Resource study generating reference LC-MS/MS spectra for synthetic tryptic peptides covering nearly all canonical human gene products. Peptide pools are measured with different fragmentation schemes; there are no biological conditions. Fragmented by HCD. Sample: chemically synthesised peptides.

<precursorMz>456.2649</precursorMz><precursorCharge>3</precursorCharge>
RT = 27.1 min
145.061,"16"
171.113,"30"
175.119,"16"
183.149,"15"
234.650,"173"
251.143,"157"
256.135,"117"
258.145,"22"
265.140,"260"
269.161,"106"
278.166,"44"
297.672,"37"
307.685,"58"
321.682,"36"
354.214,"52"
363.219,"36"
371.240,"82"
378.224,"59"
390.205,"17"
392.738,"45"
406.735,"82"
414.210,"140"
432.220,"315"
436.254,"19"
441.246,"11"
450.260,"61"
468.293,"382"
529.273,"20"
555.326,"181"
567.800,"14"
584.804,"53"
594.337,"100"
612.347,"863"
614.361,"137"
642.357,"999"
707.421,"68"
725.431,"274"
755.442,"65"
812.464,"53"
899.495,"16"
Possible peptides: {"RSTSPIIGSPPVR": 0.99}
Modifications: none
Chemical formula: C59H103N19O18
Monoisotopic mass: 1365.7728 Da
Precursor error: +0.0 ppm
Explained intensity: 93%
Backbone bonds with an ion: 8 of 12
Measured neutral mass: 1365.773 Da
Order taken from the database: R1-S4, P11-V12
Peak labels: internal GS (145.061) | internal IG (171.113) | y1 (175.119) | y4^2 (234.650) | b5-H2O^2 (256.135) | internal IGS (258.145) | b5^2 (265.140) | y5-H2O^2 (269.161) | y5^2 (278.166) | y6-H2O^2 (297.672) | b6^2 (321.682) | y3-NH3 (354.214) | y7^2 (363.219) | y3 (371.240) | b7^2 (378.224) | b8^2 (406.735) | b4-H2O (414.210) | b4 (432.220) | b9-H2O^2 (441.246) | precursor-H2O^3 (450.260) | y4 (468.293) | b5 (529.273) | y5 (555.326) | y6-H2O (594.337) | y6 (612.347) | a6 (614.361) | b6 (642.357) | y7-H2O (707.421) | y7 (725.431) | b7 (755.442) | b8 (812.464) | b9 (899.495)